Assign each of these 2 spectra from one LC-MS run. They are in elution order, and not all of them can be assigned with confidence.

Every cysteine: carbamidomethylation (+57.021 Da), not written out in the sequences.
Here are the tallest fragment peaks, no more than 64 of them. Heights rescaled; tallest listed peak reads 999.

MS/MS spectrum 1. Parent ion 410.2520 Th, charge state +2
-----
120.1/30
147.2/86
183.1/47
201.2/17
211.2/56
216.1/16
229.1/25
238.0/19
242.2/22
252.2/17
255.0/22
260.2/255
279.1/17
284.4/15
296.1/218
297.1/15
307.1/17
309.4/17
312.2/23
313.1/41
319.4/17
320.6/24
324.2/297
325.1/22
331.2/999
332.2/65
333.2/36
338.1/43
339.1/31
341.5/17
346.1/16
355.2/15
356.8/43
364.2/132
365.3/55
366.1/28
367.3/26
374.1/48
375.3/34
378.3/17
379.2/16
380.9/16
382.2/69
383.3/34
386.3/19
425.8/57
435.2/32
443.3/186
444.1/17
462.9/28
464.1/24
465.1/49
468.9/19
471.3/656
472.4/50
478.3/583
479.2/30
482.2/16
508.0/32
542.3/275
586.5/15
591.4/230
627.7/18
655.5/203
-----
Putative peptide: EVLFAIK (confidence 95%)
Ions assigned: 120.1 (immonium F), 147.2 (y1), 211.2 (b2-H2O), 229.1 (b2), 242.2 (y2-H2O), 260.2 (y2), 296.1 (y5++), 324.2 (b3-H2O), 331.2 (y3), 471.3 (b4-H2O), 472.4 (b4-H2O isotope), 478.3 (y4), 479.2 (y4 isotope), 542.3 (b5-H2O), 591.4 (y5), 655.5 (b6-H2O)

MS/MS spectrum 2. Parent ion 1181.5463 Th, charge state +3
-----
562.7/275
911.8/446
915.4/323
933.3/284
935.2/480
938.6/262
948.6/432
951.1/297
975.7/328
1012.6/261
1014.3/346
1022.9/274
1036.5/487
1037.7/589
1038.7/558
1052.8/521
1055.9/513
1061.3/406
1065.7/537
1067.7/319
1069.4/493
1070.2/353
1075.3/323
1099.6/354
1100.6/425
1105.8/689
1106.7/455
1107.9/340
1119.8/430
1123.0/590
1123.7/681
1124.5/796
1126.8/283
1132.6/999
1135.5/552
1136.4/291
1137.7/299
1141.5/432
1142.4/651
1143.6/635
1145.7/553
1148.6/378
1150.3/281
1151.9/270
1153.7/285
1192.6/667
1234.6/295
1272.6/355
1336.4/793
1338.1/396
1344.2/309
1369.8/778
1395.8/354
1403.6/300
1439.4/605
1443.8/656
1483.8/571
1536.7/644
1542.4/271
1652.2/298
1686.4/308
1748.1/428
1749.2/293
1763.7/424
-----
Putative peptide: no peptide assigned

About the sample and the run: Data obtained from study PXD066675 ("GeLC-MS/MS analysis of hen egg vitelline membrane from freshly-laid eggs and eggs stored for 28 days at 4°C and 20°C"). This one is from Gallus gallus. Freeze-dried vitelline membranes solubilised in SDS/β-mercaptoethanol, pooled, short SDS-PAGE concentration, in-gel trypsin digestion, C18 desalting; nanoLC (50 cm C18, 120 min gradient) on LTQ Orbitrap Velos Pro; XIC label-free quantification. Sample conditions: strain: Lohmann Tradition laying hens; material: egg vitelline membrane; time: 28 days storage; treatment: storage at 4 °C. Protease: trypsin. What were the spectra measured on? LTQ Orbitrap Velos. Fragments were measured at unit resolution, so match them within 0.5 m/z.